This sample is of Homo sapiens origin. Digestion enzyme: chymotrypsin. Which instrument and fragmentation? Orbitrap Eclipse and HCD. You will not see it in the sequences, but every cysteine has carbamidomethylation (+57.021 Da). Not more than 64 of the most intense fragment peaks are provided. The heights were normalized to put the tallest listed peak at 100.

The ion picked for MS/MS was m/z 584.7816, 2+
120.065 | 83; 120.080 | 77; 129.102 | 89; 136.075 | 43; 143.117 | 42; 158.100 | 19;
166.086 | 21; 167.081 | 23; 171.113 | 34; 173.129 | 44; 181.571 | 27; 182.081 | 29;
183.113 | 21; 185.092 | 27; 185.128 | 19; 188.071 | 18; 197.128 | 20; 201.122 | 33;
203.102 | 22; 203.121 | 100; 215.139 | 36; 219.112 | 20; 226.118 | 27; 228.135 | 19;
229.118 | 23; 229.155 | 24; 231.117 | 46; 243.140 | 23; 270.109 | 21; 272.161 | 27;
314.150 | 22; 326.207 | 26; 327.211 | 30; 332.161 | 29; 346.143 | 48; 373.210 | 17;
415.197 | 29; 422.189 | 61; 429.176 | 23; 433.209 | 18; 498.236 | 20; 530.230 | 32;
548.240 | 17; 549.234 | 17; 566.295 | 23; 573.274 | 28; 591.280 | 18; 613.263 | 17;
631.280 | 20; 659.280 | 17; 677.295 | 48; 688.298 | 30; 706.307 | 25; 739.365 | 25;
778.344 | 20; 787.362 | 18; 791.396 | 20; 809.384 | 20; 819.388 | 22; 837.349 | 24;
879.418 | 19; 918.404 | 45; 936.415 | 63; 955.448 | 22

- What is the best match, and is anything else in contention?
  - MVDPSFTTGIT - 0.99

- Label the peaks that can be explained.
  120.065,y1
120.080,immonium F
203.121,a2
215.139,y2-H2O
231.117,b2
272.161,y3-H2O
314.150,internal PSF-H2O
332.161,internal PSF
346.143,b3
373.210,y4-H2O
433.209,internal PSFT
530.230,b5
591.280,internal PSFTTG
659.280,b6-H2O
677.295,b6
778.344,b7
918.404,b9-H2O
936.415,b9

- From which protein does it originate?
  NAD(P) transhydrogenase, mitochondrial (NNT, Q13423), residues 796 to 806.